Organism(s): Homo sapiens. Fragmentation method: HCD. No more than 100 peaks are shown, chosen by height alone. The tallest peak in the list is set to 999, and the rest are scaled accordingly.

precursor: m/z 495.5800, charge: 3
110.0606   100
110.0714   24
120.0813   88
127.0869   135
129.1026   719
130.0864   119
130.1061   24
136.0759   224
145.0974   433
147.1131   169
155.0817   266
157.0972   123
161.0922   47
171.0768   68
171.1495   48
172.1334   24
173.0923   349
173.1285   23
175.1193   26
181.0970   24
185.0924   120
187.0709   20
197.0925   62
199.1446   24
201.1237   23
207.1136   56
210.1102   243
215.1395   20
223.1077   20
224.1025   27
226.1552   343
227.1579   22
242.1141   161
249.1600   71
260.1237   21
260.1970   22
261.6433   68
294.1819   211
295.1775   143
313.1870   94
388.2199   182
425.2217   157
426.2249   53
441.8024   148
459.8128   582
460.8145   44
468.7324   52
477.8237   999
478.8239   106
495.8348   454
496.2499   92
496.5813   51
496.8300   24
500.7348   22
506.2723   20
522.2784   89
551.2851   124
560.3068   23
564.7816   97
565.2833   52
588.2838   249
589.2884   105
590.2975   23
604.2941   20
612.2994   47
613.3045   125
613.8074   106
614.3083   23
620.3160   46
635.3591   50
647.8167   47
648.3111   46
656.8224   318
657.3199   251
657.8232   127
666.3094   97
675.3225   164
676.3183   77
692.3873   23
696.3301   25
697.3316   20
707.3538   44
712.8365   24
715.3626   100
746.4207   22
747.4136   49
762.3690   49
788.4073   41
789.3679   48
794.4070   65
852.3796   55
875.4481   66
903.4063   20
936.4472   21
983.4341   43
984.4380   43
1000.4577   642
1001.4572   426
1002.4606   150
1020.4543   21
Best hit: ATSPKPNNSYMFK, probability 99%
Error: +3.5 ppm; Matched intensity: 58%; Backbone bonds with an ion: 12 of 12; From protein: Protein FAM117B (FAM117B, Q6P1L5); Location: 455-467; Protein's organism: Homo sapiens; Measured neutral mass: 1483.718 Da
Annotation: 120.08 -> immonium F, 129.10 -> y1-H2O, 130.09 -> y1-NH3, 130.11 -> y1-H2O+i, 136.08 -> immonium Y, 145.10 -> a2, 147.11 -> y1, 155.08 -> b2-H2O, 157.10 -> int SP-CO, 173.09 -> b2, 185.09 -> int SP, 226.16 -> int PK, 227.16 -> int PK+i, 242.11 -> b3-H2O, 260.12 -> b3, 294.18 -> y2, 295.18 -> int SPK-H2O, 313.19 -> int SPK, 425.22 -> y3, 426.22 -> y3+i, 500.73 -> y8²⁺, 564.78 -> y9²⁺, 565.28 -> y9²⁺+i, 588.28 -> y4, 589.29 -> y4+i, 604.29 -> y10-H2O²⁺, 613.30 -> y10²⁺, 613.81 -> y10²⁺+i, 614.31 -> y10²⁺+2i, 647.82 -> y11-H2O²⁺, 656.82 -> y11²⁺, 657.32 -> y11²⁺+i, 657.82 -> y11²⁺+2i, 675.32 -> y5, 707.35 -> y12²⁺, 789.37 -> y6, 903.41 -> y7, 983.43 -> y8-NH3, 984.44 -> y8-NH3+i, 1000.46 -> y8, 1001.46 -> y8+i, 1002.46 -> y8+2i